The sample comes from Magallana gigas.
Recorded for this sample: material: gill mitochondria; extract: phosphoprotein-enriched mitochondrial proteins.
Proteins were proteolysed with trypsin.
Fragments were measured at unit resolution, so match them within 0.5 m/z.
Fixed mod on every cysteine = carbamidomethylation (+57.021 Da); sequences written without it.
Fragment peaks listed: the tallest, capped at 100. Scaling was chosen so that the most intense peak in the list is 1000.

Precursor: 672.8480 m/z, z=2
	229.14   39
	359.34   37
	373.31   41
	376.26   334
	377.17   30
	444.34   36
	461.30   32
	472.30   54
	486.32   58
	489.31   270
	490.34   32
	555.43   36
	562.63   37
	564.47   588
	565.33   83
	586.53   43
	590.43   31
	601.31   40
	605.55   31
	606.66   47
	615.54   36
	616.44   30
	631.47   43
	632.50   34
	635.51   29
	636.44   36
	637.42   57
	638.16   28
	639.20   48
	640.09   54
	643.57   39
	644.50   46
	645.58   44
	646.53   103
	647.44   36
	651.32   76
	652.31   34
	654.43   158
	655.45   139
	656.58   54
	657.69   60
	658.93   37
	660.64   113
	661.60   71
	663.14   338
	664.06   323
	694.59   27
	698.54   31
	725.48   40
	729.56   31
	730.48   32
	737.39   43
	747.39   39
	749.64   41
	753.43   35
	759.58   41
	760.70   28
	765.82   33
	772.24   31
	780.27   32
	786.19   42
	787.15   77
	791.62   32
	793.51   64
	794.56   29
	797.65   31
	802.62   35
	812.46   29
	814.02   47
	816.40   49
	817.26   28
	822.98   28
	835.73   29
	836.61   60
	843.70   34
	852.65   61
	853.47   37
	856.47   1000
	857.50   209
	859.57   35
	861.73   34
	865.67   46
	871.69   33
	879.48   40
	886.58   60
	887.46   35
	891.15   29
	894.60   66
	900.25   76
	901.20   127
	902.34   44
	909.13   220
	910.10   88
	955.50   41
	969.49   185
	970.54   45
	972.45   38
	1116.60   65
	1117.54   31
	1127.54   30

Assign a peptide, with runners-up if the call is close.
NNFLPSADLPTR
Certainty: confident, 99%
Alternatives: none

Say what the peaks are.
b2 (229.14) | y3 (373.31) | b3 (376.26) | b3 isotope (377.17) | a4 (461.30) | b4-NH3 (472.30) | y4 (486.32) | b4 (489.31) | b4 isotope (490.34) | y5 (601.31) | y6-H2O (654.43) | y8 (856.47) | y8 isotope (857.50) | b9-NH3 (955.50) | y9 (969.49) | y9 isotope (970.54) | b9 (972.45) | y10 (1116.60) | y10 isotope (1117.54)

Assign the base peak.
That peak, m/z 856.47, is y8: the last 8 residues (PSADLPTR), charge 1+.

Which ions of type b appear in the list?
b2, b3, b4 and b9.

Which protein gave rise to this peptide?
ubiquitinyl hydrolase 1 (A0A8W8IU25), residues 1129 to 1140; the same sequence is also encoded elsewhere (other genes: 1).

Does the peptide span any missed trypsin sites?
The peptide contains none.